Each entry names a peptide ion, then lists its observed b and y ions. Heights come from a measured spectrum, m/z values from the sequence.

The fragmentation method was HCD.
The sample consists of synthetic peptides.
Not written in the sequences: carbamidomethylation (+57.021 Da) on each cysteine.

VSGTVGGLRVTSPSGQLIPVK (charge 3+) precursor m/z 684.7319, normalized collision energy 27
804.975, 999 y16^2; 933.544, 720 y19^2; 977.060, 716 y20^2; 854.509, 462 y17^2; 343.234, 340 y3;
187.108, 242 b2; 469.787, 152 y9^2; 776.464, 149 y15^2; 345.177, 146 b4; 938.567, 103 y9;
905.033, 96 y18^2; 147.113, 69 y1; 444.245, 50 b5; 798.939, 42 b17^2; 1114.621, 41 b12;
513.303, 41 y10^2; 841.514, 38 y8; 244.129, 36 b3; 1025.599, 35 y10; 747.954, 28 y14^2;
456.318, 28 y4; 742.397, 27 b16^2; 414.240, 27 b9^2; 463.775, 23 b10^2

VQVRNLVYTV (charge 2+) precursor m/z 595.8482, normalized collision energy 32
809.499, 999 b7; 972.562, 559 b8; 219.134, 493 y2; 710.431, 472 b6; 355.719, 175 b6^2;
597.347, 98 b5; 118.086, 96 y1; 228.134, 96 b2; 963.562, 94 y8; 1073.610, 79 b9;
483.304, 60 b4; 864.494, 31 y7; 405.253, 29 b7^2; 327.203, 28 b3; 537.309, 21 b9^2

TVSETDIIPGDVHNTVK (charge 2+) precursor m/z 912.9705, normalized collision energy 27
966.500, 999 y9; 1079.584, 243 y10; 746.357, 110 b7; 633.273, 97 b6; 1192.668, 67 y11;
1307.695, 56 y12; 812.912, 52 y15^2; 859.441, 50 b8; 201.123, 47 b2; 697.399, 44 y6;
1408.743, 44 y13; 518.246, 34 b5; 869.448, 33 y8; 598.331, 31 y5; 417.198, 23 b4;
1624.818, 22 y15; 288.155, 20 b3; 461.272, 20 y4; 147.113, 12 y1; 812.426, 6 y7;
483.754, 5 y9^2; 347.229, 5 y3; 246.181, 4 y2; 769.396, 4 y14^2; 1537.786, 4 y14;
704.875, 4 y13^2